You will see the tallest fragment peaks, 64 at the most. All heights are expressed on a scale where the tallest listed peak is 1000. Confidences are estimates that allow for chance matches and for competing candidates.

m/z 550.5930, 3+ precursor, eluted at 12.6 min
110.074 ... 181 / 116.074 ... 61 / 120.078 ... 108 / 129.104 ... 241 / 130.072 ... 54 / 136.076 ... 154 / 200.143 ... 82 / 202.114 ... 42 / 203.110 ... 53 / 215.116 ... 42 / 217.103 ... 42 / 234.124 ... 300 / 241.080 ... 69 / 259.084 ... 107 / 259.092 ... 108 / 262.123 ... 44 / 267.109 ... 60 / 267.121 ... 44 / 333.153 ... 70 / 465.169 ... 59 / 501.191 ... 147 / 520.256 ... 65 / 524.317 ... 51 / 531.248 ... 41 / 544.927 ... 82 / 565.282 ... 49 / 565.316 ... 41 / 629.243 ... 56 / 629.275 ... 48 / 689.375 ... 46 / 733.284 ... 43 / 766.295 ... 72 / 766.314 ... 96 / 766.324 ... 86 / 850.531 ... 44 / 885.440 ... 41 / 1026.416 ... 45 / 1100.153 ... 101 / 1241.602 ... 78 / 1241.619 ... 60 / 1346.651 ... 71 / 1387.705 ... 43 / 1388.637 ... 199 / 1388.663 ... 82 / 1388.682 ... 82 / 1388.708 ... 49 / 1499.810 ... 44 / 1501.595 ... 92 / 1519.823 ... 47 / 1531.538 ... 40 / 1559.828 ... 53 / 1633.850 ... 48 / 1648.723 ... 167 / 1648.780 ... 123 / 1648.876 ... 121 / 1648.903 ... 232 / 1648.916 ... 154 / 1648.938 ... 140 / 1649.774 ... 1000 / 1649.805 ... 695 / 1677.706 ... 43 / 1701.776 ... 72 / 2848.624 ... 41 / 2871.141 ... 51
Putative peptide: NFAKYFLHQSHEE
Estimated confidence: fairly confident, 90%
Modifications: none
Molecular formula: C76H104N20O22
Explained intensity: 35%
Protein match: Ferritin heavy chain (FTH1, P02794)
Protein positions: 51-63
Species: Homo sapiens
Peak identities: 1649.774 precursor, 234.124 a2, 110.074 imm(H), 136.076 imm(Y), 501.191 y4, 259.092 y2-18, 120.078 imm(F), 766.314 y6, 544.927 precursor-17^3, 1388.663 y11, 333.153 b3, 629.243 y5, 262.123 b2

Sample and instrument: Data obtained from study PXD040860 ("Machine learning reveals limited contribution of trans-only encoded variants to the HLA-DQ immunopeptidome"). The analysed material came from Homo sapiens. No enzymatic digestion preceded the measurement of these peptides. Acquisition instrument: TripleTOF 5600.